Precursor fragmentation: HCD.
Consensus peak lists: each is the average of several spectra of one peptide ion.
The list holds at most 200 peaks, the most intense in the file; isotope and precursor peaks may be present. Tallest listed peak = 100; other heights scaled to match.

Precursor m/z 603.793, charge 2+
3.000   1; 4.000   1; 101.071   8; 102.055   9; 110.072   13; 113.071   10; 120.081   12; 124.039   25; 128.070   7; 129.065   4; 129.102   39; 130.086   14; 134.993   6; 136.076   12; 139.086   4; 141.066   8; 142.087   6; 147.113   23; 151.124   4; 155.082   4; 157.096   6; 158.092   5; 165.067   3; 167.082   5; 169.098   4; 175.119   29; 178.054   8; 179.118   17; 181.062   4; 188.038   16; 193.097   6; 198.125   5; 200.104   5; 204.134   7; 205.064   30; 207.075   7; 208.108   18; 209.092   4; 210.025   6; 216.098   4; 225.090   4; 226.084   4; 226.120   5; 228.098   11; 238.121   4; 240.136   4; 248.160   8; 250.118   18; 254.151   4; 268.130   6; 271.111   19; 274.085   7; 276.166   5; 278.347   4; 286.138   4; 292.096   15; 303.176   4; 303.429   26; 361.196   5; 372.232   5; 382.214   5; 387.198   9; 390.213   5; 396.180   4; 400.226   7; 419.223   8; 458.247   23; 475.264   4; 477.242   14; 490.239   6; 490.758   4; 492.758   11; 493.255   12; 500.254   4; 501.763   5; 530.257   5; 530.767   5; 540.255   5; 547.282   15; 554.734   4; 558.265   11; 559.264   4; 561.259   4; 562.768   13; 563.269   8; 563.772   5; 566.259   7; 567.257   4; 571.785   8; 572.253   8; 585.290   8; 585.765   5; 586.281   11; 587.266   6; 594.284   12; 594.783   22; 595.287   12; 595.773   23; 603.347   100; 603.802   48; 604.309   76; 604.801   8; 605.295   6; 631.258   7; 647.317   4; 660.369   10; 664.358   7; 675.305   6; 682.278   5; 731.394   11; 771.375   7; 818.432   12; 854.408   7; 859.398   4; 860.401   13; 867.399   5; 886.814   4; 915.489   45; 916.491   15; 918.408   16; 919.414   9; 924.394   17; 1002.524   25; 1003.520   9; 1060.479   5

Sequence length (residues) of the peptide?
A total of 12 residues.

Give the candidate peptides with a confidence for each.
GM[+15.9949]SPSALQGNTK
Probability: 99%

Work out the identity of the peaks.
| m/z | ion |
|---|---|
| 101.07 | immonium Q |
| 129.10 | y1-18 |
| 130.09 | y1-17 |
| 141.07 | b2-64 |
| 147.11 | y1 |
| 205.06 | b2 |
| 228.10 | b3-64 |
| 248.16 | y2 |
| 274.09 | b3-18 |
| 292.10 | b3 |
| 419.22 | y4 |
| 458.25 | y9^2 |
| 492.76 | y10-18^2 |
| 493.26 | y10-17^2 |
| 501.76 | y10^2 |
| 530.26 | y5-17 |
| 547.28 | y5 |
| 571.79 | parent-64^2 |
| 594.78 | parent-18^2 |
| 595.29 | parent-18^2 isotope |
| 660.37 | y6 |
| 818.43 | y8 |
| 915.49 | y9 |
| 916.49 | y9 isotope |
| 1002.52 | y10 |
| 1003.52 | y10 isotope |
| 1060.48 | b11 |

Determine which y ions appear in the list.
y1, y2, y4, y5, y6, y8, y9 and y10.